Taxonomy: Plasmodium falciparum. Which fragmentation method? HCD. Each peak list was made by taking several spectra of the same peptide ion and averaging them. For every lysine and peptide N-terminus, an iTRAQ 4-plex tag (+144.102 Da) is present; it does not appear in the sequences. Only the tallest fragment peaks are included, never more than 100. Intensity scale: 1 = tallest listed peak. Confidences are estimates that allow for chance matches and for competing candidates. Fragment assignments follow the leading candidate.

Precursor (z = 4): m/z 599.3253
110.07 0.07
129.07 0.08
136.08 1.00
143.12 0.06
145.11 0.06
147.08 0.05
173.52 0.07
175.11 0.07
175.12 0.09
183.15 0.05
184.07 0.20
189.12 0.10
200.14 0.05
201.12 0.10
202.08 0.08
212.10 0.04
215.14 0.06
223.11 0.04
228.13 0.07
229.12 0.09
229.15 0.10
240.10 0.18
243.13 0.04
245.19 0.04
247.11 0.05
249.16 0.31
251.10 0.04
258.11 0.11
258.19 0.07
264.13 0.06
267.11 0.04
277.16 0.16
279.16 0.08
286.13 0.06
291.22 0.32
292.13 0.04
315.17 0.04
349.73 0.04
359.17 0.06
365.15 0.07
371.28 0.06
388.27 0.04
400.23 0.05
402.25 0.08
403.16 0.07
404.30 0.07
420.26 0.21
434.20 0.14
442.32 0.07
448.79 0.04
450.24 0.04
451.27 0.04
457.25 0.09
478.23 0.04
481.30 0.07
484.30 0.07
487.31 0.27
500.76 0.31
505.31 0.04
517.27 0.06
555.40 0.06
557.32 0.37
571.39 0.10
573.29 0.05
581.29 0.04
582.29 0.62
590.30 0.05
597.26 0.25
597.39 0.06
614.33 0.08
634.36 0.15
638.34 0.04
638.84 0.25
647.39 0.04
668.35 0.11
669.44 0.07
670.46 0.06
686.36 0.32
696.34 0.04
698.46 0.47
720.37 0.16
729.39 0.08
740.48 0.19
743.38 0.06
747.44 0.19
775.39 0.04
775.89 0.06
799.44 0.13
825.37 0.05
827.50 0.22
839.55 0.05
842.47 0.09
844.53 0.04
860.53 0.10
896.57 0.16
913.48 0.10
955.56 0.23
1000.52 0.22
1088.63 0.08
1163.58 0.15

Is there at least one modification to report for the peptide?
Negative.

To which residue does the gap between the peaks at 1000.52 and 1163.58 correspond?
Taking the difference yields 163.06, in agreement with tyrosine (Y), residue mass 163.06.

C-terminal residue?
It is lysine (K).

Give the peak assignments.
y1 +K = 291.22, y2 +E = 420.26, y3 +H = 557.32, y3(2+) = 279.16, y4 +E = 686.36, y5 +I = 799.44, y5(2+) = 400.23, y6 +N = 913.48, y6(2+) = 457.25, y7 +S = 1000.52, y7(2+) = 500.76, y8 +Y = 1163.58, y8(2+) = 582.29, y9(2+) +I = 638.84, y10(2+) +Y = 720.37, b1 +L = 258.19, b2 +L = 371.28, b5 +DLV = 698.46, b6 +E = 827.50, b7 +Q = 955.56, y2-H2O = 402.25, y4-H2O = 668.35, y8-H2O(2+) = 573.29, y11-H2O(2+) = 775.39, y11-NH3(2+) = 775.89, a5 = 670.46, int. SN-H2O = 184.07, int. NI-CO = 200.14, int. LD-CO = 201.12, int. SN = 202.08, int. IE-CO = 215.14, int. YS-CO = 223.11, int. NI = 228.13, int. LD = 229.12, int. EQ-H2O = 240.10, int. IE = 243.13, int. YI-CO = 249.16, int. YS = 251.10, int. EQ = 258.11, int. QY-CO = 264.13, int. EH = 267.11, int. YI = 277.16, int. QY = 292.13, int. SNI = 315.17, int. YSN = 365.15, int. IYSN = 478.23, H immonium = 110.07, Y immonium = 136.08, cleaved tag = 145.11

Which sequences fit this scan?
{"LLDLVEQYIYSNIEHEK": "near certain"}

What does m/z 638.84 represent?
The peak at m/z 638.84 comes from y9(2+), that is, the last 9 residues (IYSNIEHEK), charge 2+.

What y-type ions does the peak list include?
y1, y2, y3, y4, y5, y6, y7, y8, y9 and y10.

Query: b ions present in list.
b1, b2, b5, b6 and b7.